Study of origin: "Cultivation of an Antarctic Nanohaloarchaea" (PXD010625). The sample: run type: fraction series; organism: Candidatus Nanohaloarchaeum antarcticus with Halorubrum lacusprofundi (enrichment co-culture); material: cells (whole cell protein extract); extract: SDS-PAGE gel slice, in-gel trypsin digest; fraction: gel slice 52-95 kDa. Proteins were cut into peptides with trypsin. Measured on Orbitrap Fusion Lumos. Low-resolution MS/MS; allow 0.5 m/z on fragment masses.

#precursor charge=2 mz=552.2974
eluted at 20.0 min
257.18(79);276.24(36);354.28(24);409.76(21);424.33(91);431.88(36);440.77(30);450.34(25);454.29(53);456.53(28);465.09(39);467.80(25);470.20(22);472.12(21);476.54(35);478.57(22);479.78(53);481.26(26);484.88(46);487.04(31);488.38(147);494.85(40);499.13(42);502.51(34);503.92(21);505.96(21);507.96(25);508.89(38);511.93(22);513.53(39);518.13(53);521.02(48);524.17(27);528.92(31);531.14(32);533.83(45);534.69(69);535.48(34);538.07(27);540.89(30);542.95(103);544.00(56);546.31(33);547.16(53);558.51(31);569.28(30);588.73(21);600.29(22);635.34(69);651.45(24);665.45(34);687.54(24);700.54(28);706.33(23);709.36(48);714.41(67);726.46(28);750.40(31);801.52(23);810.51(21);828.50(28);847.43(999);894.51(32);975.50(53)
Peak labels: 257.18 = b(2); 276.24 = y(2); 354.28 = b(3); 424.33 = y(7)++; 488.38 = y(8)++; 542.95 = p-H2O++; 635.34 = y(5); 750.40 = y(6); 810.51 = b(7)-H2O; 828.50 = b(7); 847.43 = y(7); 975.50 = y(8)
Suggested sequence: KKPDVMETR (good)
Chemical formula: C46H82N14O15S; Mass error: -0.2 ppm; Matched intensity: 49%; Bond coverage: 5 of 8; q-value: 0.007; Order not shown by the fragments: V5-E7, T8-R9